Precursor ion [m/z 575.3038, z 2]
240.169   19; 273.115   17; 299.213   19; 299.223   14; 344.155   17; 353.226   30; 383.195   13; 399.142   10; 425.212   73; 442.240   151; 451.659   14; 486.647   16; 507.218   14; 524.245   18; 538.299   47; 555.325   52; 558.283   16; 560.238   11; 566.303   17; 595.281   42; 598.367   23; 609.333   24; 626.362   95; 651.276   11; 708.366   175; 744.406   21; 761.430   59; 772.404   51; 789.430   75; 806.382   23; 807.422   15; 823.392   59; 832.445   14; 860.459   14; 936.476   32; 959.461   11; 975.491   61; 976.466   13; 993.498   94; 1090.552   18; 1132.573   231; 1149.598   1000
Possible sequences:
* RGIDLAYADR	99%
Mods: none | Molecular formula: C49H80N16O16 | Calculated monoisotopic mass: 1148.5938 Da | Mass error: -0.7 ppm | Explained intensity: 82% | Bond coverage: 9 of 9 | Order not fixed by the main ion series: none
Fragment assignments:
240.169   19 none; 273.115   17 y2-NH3; 299.213   19 none; 299.223   14 none; 344.155   17 y3-NH3; 353.226   30 none; 383.195   13 none; 399.142   10 none; 425.212   73 b4-NH3; 442.240   151 b4; 451.659   14 none; 486.647   16 none; 507.218   14 y4-NH3; 524.245   18 y4; 538.299   47 b5-NH3; 555.325   52 b5; 558.283   16 none; 560.238   11 none; 566.303   17 precursor-H2O++; 595.281   42 y5; 598.367   23 a6; 609.333   24 b6-NH3; 626.362   95 b6; 651.276   11 none; 708.366   175 y6; 744.406   21 none; 761.430   59 a7; 772.404   51 b7-NH3; 789.430   75 b7; 806.382   23 none; 807.422   15 none; 823.392   59 y7; 832.445   14 none; 860.459   14 b8; 936.476   32 y8; 959.461   11 none; 975.491   61 b9; 976.466   13 y9-NH3; 993.498   94 y9; 1090.552   18 none; 1132.573   231 none; 1149.598   1000 precursor

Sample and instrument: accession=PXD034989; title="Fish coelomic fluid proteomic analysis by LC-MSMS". For digestion, trypsin was used. These spectra were measured on timsTOF Pro.